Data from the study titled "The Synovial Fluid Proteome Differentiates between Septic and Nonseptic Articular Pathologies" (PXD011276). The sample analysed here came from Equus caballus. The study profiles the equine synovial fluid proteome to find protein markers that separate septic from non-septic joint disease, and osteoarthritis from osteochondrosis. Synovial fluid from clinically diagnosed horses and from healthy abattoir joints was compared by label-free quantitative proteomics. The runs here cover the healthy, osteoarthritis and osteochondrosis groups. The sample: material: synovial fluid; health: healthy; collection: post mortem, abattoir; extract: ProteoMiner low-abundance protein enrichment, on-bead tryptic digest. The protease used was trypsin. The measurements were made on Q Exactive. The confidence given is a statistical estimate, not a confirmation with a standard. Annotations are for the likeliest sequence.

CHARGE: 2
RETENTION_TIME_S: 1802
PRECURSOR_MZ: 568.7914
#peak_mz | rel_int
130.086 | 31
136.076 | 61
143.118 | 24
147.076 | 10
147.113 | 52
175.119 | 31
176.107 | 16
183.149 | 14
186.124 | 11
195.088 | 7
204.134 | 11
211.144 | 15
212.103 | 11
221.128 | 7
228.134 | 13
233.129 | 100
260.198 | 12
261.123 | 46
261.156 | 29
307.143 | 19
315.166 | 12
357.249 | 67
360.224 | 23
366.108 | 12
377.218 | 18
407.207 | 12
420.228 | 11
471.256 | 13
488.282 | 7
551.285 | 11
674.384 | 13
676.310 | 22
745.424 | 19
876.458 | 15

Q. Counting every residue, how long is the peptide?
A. The peptide is 11 residues long.

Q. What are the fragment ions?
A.
233.129  a2
136.076  immonium Y
147.113  y1
261.123  b2
130.086  y1-NH3
261.156  y3
360.224  y4
745.424  y8
876.458  y9
674.384  y7
228.134  int(VQ)
471.256  y5-NH3
315.166  int(SVQ)
186.124  y2-H2O
204.134  y2
488.282  y5

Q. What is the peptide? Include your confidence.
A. PYMASVQVGGK (confident, 99%)